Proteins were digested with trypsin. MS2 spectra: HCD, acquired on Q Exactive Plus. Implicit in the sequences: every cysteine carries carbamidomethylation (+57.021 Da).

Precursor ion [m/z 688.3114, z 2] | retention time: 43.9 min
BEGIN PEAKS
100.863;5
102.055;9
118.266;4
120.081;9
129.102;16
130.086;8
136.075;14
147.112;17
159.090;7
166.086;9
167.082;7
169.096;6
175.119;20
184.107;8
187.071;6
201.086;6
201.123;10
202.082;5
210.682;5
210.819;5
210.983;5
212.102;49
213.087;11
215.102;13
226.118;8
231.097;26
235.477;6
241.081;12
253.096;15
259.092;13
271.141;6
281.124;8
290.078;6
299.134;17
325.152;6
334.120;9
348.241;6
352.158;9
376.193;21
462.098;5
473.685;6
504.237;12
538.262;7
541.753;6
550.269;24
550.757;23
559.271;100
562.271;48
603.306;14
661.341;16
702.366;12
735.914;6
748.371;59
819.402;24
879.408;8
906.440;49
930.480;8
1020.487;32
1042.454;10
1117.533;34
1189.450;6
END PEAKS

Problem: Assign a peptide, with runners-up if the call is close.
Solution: EEPNSASVWSNR, probability 0.90

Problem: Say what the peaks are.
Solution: y_10^2 559.271 | y_6 748.371 | y_8 906.440 | int PN 212.102 | y_4 562.271 | y_10 1117.533 | y_9 1020.487 | a_2 231.097 | y_10-H2O^2 550.269 | y_7 819.402 | y_10-NH3^2 550.757 | y_3 376.193 | y_1 175.119 | int PNS 299.134 | y_5 661.341 | b_2 259.092 | b_2-H2O 241.081 | a_1 102.055 | int PNS-H2O 281.124 | int PN-CO 184.107 | W immonium 159.090 | int NS 202.082

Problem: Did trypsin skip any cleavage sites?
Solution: No site was missed.

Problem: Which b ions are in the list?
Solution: b2.